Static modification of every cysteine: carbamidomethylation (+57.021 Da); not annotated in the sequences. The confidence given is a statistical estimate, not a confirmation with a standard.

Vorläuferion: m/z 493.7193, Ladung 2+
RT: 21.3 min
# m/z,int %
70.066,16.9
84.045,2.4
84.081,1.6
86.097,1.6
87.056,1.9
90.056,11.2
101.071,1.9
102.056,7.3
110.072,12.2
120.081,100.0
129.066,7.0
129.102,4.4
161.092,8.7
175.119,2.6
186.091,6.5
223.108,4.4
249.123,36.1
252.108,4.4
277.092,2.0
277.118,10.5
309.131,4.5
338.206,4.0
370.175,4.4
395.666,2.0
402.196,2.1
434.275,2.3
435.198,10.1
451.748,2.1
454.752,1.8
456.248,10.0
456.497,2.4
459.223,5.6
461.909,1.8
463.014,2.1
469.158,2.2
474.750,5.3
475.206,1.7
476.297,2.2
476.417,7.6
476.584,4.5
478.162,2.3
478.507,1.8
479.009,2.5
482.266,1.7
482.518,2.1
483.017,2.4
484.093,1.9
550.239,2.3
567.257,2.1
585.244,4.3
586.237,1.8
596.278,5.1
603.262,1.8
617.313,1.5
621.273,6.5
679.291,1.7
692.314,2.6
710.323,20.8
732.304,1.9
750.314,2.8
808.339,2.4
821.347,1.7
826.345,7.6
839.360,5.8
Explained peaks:
m/z 90.056: y1
m/z 161.092: y2
m/z 402.196: y5
m/z 459.223: y6
m/z 596.278: y7
m/z 710.323: y9
m/z 839.360: y10
m/z 277.118: b2
m/z 585.244: b6
m/z 826.345: b9
m/z 692.314: y9-H2O
m/z 821.347: y10-H2O
m/z 808.339: b9-H2O
m/z 249.123: a2
m/z 101.071: int GA-CO
m/z 129.066: int GA
m/z 252.108: int GGH
m/z 309.131: int GGHG
m/z 70.066: imm(P)
m/z 84.045: imm(E-H2O)
m/z 102.056: imm(E)
m/z 110.072: imm(H)
m/z 120.081: imm(F)
Top candidate: FEGGHGPSGAA (firm, 99%)
PTMs: none
Elemental formula: C42H59N13O15
Monoisotopic mass: 985.4254 Da
Bonds covered: 7 of 10
Source protein: Pre-mRNA cleavage complex 2 protein Pcf11 (PCF11, O94913)
Position in protein: 917-927
Taxon: Homo sapiens
Peptide ends: one end was not made by the enzyme
Order taken from the database: P7-G9

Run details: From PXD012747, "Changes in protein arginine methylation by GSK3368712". Species: Homo sapiens. Proteins were digested with trypsin. Fragmentation | HCD.